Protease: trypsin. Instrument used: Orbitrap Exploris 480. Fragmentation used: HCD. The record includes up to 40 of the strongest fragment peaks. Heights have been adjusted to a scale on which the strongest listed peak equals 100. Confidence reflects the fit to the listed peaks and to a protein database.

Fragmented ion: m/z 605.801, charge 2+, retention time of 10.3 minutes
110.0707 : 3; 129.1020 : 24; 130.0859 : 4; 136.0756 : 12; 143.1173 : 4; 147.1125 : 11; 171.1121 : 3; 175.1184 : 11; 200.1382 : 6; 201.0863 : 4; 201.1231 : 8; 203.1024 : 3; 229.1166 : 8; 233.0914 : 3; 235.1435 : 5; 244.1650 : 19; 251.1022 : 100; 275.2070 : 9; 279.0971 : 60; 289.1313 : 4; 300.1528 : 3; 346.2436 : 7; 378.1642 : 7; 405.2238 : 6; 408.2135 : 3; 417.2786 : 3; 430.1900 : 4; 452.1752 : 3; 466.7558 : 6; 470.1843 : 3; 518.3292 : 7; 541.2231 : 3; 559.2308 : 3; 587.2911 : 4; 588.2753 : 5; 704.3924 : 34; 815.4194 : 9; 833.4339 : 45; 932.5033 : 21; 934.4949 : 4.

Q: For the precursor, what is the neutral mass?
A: 1209.587 Da, from (m/z − 1.00728) × 2.

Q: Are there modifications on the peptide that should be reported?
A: No, nothing to report.

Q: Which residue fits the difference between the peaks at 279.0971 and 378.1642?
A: Here the gap is 99.0671, a match for valine (V) with its residue mass of 99.0684.

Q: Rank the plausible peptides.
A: {"DYVEGETAAKK": "99%"}

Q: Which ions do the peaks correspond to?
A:
y1 147.1125
y2 275.2070
y3 346.2436
y4 417.2786
y5 518.3292
y7 704.3924
y8 833.4339
y9 932.5033
y9^2 466.7558
b2 279.0971
b3 378.1642
y1-18 129.1020
y1-17 130.0859
y8-18 815.4194
y8-18^2 408.2135
a2 251.1022
AK internal 200.1382
VE-28 internal 201.1231
VE internal 229.1166
immonium Y 136.0756

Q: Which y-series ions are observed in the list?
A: y1, y2, y3, y4, y5, y7, y8 and y9.